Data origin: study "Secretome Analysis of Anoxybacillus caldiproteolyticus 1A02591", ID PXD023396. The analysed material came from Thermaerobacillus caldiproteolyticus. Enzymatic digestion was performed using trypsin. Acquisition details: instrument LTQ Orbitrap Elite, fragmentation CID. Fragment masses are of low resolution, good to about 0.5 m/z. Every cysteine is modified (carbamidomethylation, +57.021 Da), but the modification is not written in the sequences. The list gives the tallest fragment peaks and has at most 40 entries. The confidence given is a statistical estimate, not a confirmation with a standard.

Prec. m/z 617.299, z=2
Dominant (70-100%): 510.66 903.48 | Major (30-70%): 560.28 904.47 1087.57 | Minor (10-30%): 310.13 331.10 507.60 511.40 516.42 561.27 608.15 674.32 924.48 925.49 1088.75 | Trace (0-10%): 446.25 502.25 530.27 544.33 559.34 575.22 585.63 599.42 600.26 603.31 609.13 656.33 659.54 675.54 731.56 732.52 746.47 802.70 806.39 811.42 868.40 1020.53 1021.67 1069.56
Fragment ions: y2 310.13 | y4 560.28 | y6 806.39 | y7 903.48 | y8++ 516.42 | b3 331.10 | b5 575.22 | b6 674.32 | b7 811.42 | b8 924.48 | b9 1087.57 | b6-H2O 656.33 | b9-H2O 1069.56 | precursor-H2O++ 608.15 | y4 isotope 561.27 | y7 isotope 904.47 | b8 isotope 925.49 | b9 isotope 1088.75
Proposed peptide: SDQPFVHIYQ
How sure: high
Mods: none
Molecular formula: C57H80N14O17
Calculated monoisotopic mass: 1232.5826 Da
Species: Thermaerobacillus caldiproteolyticus
Measured neutral mass: 1232.583 Da